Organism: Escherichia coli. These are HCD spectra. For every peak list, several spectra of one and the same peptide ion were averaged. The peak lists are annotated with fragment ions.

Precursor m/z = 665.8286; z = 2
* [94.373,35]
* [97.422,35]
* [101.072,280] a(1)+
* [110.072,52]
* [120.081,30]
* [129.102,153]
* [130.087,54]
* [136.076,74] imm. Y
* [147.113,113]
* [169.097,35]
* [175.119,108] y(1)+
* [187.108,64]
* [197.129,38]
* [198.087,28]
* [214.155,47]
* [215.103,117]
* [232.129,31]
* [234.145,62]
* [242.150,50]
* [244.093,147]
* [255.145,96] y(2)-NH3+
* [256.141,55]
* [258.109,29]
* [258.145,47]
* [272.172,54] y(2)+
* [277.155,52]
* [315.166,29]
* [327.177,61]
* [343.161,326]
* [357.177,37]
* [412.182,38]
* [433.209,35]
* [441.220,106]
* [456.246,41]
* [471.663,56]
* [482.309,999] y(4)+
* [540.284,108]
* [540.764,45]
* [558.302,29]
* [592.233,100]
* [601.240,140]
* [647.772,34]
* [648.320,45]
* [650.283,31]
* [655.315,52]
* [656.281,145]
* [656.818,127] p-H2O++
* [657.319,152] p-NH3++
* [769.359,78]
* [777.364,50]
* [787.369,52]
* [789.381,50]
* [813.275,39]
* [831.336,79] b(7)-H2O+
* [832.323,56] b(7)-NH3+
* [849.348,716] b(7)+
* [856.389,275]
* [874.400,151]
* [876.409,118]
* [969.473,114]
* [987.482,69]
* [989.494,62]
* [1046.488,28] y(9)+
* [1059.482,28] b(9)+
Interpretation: QRDYGNDPLPR
Estimated confidence: 0.90
Formula: C56H87N19O19 | Cleavages seen: 4 of 10 | Species: Escherichia coli